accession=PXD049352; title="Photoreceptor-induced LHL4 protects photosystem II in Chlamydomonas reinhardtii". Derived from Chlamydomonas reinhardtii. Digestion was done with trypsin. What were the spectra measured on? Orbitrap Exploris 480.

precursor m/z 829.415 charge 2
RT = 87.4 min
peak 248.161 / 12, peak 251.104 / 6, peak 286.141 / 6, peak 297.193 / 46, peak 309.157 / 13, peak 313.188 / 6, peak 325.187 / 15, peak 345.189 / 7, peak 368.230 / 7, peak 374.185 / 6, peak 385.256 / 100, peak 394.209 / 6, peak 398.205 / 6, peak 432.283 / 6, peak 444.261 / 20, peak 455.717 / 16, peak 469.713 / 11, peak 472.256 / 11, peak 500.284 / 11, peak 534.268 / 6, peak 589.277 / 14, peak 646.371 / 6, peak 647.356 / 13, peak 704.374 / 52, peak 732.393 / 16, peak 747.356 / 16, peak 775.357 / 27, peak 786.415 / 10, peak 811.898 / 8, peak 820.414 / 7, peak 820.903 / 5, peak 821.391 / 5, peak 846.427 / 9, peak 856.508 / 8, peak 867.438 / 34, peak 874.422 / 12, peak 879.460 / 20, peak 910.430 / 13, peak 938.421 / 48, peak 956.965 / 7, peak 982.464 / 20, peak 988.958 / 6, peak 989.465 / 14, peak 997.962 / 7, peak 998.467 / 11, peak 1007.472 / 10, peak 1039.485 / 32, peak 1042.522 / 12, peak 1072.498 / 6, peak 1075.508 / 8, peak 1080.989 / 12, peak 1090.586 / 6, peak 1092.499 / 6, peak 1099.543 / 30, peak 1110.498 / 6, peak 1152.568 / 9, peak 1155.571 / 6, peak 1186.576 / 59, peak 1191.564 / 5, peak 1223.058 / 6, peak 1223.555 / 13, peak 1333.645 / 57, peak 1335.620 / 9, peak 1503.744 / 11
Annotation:
248.161	y2 +TK
432.283	y4 +AL
732.393	y7 +GNE
879.460	y8 +F
1042.522	y9 +Y
1099.543	y10 +G
1186.576	y11 +S
1333.645	y12 +F
1503.744	y14 +GL
325.187	b4
472.256	b5 +F
297.193	a4
444.261	a5
820.414	precursor-H2O(2+)
820.903	precursor-NH3(2+)
Peptide matches: {"GPGLFSGYFGNEALTK": "secure"}
PTMs: none; Explained intensity: 32%; Protein match: Long-chain-fatty-acid--CoA ligase (CHLRE_03g182050v5, A8JH58); Location: 467-482; Organism: Chlamydomonas reinhardtii; Neutral mass: 1656.815 Da; Order not fixed by the main ion series: G1-P2, G3-L4, G10-E12, A13-L14, T15-K16